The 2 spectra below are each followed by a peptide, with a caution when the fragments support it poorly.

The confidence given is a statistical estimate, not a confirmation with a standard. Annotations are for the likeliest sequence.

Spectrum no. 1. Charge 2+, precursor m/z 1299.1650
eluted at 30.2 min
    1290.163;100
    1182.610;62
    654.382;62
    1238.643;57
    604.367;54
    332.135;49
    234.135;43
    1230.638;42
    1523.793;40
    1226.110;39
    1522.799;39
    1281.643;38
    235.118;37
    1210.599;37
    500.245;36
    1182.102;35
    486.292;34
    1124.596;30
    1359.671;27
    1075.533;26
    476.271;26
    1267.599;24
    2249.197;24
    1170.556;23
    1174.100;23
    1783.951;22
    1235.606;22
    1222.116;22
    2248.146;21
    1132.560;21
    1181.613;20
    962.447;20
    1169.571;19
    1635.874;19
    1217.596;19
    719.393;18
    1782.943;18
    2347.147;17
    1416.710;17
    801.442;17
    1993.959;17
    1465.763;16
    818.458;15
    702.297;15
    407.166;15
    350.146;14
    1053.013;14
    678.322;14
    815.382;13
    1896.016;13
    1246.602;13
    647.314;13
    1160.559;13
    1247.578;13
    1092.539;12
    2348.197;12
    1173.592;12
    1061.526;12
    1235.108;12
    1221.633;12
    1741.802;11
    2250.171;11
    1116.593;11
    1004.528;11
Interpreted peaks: 1290.16 [p-H2O++], 1182.61 [y20++ isotope], 1238.64 [y10], 604.37 [y5], 332.14 [b3-H2O], 1230.64 [y21++], 1523.79 [y13 isotope], 1226.11 [b21++], 1522.80 [y13], 235.12 [b2], 1182.10 [y20++], 1124.60 [y19++], 1359.67 [b12], 1075.53 [b9], 476.27 [y4], 1174.10 [y20-NH3++ isotope], 1783.95 [y15 isotope], 1222.12 [y21-NH3++], 2248.15 [y19], 1132.56 [b10], 962.45 [b8], 1169.57 [b20++], 1635.87 [y14], 1217.60 [b21-NH3++], 719.39 [y6], 1782.94 [y15], 801.44 [y7-NH3], 1993.96 [b17], 1465.76 [y12], 818.46 [y7], 702.30 [b6], 350.15 [b3], 1053.01 [b18-NH3++], 678.32 [int PDSHQL], 815.38 [b7], 1896.02 [y16], 1246.60 [b11], 1160.56 [b20-H2O++], 1173.59 [y20-NH3++], 1061.53 [b18++], 1004.53 [y8]
Putative IDs:
1. HPDSHQLFIGNLPHE[Carbamidomethyl]VDKSELK - more likely than not, 75%
2. HPDSHQLFIGNLPH[Carbamidomethyl]EVDKSELK - less likely, 15%
The site of the modification is ambiguous.
Neutral mass: 2596.315 Da

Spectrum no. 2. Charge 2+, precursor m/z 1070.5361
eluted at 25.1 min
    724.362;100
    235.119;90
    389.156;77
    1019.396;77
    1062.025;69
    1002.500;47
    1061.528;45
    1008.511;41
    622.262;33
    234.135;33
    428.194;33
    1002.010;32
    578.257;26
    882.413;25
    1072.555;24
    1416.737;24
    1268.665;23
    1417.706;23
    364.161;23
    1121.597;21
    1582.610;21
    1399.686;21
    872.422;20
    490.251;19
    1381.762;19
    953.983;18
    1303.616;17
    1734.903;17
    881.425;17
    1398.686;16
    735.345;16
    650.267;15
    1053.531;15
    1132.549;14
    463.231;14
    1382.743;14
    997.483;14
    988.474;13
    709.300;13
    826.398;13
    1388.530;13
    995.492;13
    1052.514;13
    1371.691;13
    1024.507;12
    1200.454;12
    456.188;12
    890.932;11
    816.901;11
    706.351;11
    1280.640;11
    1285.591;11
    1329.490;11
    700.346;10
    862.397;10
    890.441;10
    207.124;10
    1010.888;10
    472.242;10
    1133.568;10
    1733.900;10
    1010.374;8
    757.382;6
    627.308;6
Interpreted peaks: 724.36 [y6], 235.12 [b2], 389.16 [b3-H2O], 1062.03 [p-NH3++], 1061.53 [p-H2O++], 1008.51 [y9], 622.26 [int PD[Carbamidomethyl]SHQ], 1002.01 [y17++], 578.26 [int PHEVD], 1268.67 [y11], 364.16 [int PHE], 1121.60 [y10], 1399.69 [b12-NH3], 490.25 [y4], 1381.76 [y12], 1303.62 [b11], 1734.90 [y15 isotope], 881.43 [b15-H2O++], 1398.69 [b12-H2O], 735.35 [int PD[Carbamidomethyl]SHQL], 1132.55 [b9], 463.23 [int PHEV], 997.48 [b17++], 988.47 [b17-H2O++], 816.90 [b14-H2O++], 706.35 [y6-H2O], 700.35 [b12-NH3++], 890.44 [b15++], 207.12 [a2], 472.24 [y4-H2O], 1733.90 [y15], 757.38 [b13++], 627.31 [y5]
Putative IDs:
1. HPD[Carbamidomethyl]SHQLFIGNLPHEVDK - more likely than not, 80%
2. HPDSH[Carbamidomethyl]QLFIGNLPHEVDK - less likely, 5%
The site of the modification is ambiguous.
Neutral mass: 2139.058 Da

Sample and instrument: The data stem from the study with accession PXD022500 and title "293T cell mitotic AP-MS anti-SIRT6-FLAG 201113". Species sampled: Homo sapiens. Conditions of this sample: strain: HEK293T; material: cells; treatment: paclitaxel (mitotic arrest); time: mitosis; medium: DMEM with 10% fetal bovine serum; extract: anti-FLAG immunoprecipitation, in-gel digest. Peptides were produced with trypsin as the protease. Mass spectrometer Q Exactive HF, fragmentation HCD.